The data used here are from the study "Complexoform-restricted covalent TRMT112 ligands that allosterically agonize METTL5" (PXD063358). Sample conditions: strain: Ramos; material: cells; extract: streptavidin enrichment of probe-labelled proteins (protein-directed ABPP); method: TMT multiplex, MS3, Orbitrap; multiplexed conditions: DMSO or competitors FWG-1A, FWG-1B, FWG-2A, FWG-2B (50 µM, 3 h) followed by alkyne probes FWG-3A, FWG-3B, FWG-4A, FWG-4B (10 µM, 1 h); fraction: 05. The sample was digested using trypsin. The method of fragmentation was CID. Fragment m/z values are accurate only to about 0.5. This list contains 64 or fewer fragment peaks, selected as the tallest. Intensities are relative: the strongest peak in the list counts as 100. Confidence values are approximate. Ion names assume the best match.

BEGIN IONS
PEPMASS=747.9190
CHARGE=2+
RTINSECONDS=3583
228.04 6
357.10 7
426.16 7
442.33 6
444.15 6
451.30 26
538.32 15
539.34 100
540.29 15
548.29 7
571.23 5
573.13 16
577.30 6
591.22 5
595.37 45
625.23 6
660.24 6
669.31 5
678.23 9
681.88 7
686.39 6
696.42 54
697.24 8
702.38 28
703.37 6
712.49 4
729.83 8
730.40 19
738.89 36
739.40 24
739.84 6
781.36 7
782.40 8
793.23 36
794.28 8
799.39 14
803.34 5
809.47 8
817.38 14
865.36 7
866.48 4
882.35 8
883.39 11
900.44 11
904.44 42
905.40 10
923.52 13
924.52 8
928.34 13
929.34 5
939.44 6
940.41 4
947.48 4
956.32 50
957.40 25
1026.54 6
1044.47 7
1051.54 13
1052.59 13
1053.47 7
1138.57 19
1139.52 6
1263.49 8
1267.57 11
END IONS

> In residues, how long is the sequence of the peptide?
It contains 11 residues.

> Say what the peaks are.
y1: 451.30
y2: 538.32
y3: 595.37
y4: 696.42
y5: 809.47
y6: 923.52
y7: 1052.59
b6: 686.39
b7: 799.39
b8: 900.44
b10: 1044.47
b4-NH3: 426.16
b6-NH3: 669.31
b7-H2O: 781.36
b7-NH3: 782.40
b8-H2O: 882.35
b8-NH3: 883.39
b9-H2O: 939.44
b10-H2O: 1026.54
precursor-H2O^2: 738.89
y4 M+1: 697.24
y6 M+1: 924.52
y7 M+1: 1053.47

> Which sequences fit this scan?
LDLTENLTGSK(tmtpro) [firm, 99%]

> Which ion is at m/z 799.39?
Peak at m/z 799.39, assigned b7: the first 7 residues (LDLTENL), charge 1+.

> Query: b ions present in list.
b6, b7, b8 and b10.